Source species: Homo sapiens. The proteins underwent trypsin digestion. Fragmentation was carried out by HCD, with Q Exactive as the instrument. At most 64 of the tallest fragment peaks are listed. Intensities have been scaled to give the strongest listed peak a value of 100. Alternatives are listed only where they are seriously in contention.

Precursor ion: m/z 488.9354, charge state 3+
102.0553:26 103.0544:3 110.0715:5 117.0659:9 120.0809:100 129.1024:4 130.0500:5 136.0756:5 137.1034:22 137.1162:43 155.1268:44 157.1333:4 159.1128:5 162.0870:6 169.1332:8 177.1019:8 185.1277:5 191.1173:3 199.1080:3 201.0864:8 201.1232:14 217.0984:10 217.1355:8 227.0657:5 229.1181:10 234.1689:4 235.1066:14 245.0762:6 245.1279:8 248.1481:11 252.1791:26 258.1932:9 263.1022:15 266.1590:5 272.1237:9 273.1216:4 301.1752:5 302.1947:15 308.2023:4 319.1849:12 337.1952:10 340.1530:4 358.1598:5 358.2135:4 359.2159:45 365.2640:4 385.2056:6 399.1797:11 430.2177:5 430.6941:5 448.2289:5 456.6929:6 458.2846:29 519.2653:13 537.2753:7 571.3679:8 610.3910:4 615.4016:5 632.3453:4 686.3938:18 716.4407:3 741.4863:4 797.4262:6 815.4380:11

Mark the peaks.
  102.0553 a1
  120.0809 F immonium
  137.1162 y1-18
  155.1268 y1
  157.1333 int. AL-28
  185.1277 int. AL
  201.0864 int. AE
  201.1232 int. DL-28
  227.0657 int. ED-18
  229.1181 int. DL
  245.0762 int. ED
  248.1481 b2-18
  266.1590 b2
  272.1237 int. AEA
  302.1947 y2
  319.1849 b3-18
  337.1952 b3
  358.1598 int. LED
  359.2159 y3
  385.2056 int. AEAL
  448.2289 b4-18
  458.2846 y4
  519.2653 b5-18
  537.2753 b5
  571.3679 y5
  632.3453 b6-18
  686.3938 y6
  797.4262 y7-18
  815.4380 y7

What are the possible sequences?
EK[Label:13C(6)15N(2)]AEALEDLVGFK[Label:13C(6)15N(2)], confident, 99%

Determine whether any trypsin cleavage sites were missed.
Zero.

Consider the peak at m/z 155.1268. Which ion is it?
m/z: 155.1268 | Ion: y1 | Description: the last residue (K), charge 1+

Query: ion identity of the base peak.
Peak m/z 120.0809 -> F immonium: the immonium ion of phenylalanine.

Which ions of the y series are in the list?
y1, y2, y3, y4, y5, y6 and y7.